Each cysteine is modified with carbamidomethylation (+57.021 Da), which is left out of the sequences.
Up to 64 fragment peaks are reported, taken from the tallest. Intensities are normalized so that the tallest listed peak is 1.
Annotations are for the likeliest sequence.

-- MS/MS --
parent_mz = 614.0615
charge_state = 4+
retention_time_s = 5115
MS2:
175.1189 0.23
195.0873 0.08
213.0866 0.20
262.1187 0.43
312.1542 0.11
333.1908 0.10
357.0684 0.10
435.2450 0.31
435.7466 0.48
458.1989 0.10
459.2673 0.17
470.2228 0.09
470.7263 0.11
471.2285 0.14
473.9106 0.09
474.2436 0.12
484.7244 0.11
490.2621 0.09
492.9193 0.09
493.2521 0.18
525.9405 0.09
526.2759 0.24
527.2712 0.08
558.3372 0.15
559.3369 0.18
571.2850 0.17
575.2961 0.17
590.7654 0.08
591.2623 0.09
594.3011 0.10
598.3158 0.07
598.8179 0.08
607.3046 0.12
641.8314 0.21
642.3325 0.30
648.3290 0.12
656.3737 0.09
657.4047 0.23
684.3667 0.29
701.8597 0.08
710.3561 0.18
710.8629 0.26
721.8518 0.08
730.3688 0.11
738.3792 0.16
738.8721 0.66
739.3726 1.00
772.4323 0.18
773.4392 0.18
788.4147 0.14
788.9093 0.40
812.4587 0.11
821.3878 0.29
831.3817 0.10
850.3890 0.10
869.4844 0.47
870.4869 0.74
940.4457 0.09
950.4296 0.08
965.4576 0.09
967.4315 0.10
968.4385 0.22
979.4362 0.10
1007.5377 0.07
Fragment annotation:
ion	m/z
y_1 +R	175.1189
y_4 +SLD	490.2621
y_6 +SA	648.3290
y_8 +SD	850.3890
y_9 +E	979.4362
y_15++	821.3878
b_4	458.1989
b_5 +L	571.2850
b_6 +I	684.3667
b_7 +K	812.4587
a_6	656.3737
Suggested sequence: GREDLIKPLVSHEESDSASLDR
Probability: 0.90
Calculated mass: 2452.2194 Da; Precursor mass error: -1.0 ppm; Bond coverage: 9 of 21; Residues whose order the peaks leave open: G1-D4, P8-E13, S15-D16, S17-A18, S19-D21

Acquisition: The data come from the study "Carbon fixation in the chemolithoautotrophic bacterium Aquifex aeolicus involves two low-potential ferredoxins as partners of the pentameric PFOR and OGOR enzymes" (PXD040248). Source species: Aquifex aeolicus. The sample: strain: VF5; material: cells; medium: SME mineral medium with H2/CO2 and thiosulfate; time: late exponential phase; extract: soluble fraction. Proteolysis was carried out with trypsin. For these measurements the instrument was Q Exactive and fragmentation was done by HCD.